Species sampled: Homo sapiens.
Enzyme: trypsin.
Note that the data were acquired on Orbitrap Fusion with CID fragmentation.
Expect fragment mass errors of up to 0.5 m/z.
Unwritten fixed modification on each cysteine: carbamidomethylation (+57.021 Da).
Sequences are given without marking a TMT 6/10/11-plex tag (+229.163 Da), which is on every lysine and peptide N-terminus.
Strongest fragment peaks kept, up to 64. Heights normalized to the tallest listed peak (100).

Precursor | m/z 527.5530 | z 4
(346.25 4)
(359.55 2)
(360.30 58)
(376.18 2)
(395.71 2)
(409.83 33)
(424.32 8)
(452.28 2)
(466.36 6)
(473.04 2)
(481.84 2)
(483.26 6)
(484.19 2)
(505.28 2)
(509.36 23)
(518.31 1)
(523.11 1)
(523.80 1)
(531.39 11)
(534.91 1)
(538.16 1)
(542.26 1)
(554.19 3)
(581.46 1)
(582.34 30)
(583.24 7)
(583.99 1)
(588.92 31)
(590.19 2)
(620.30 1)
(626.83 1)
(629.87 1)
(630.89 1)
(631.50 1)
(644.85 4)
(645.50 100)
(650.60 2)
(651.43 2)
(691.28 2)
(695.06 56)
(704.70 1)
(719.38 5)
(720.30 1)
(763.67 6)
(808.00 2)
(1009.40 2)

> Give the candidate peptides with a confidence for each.
#1 PGVVHVIDVDRGEEK (very strong, 99%)

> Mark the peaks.
y9²⁺ 645.50
b5²⁺ 360.30
y10²⁺ 695.06
b6²⁺ 409.83
y8²⁺ 588.92
b4 582.34
y11³⁺ 509.36
y7²⁺ 531.39
y5²⁺ 424.32
b4+i 583.24
b3 483.26
y11²⁺ 763.67
b7²⁺ 466.36
b5 719.38
y4²⁺ 346.25
y6²⁺ 481.84
y2 505.28
b3+i 484.19
b5+i 720.30

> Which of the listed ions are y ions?
y2, y4, y5, y6, y7, y8, y9, y10 and y11.

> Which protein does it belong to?
Aquaporin-4 (AQP4, P55087), residues 296 to 310.

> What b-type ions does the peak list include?
b3, b4, b5, b6 and b7.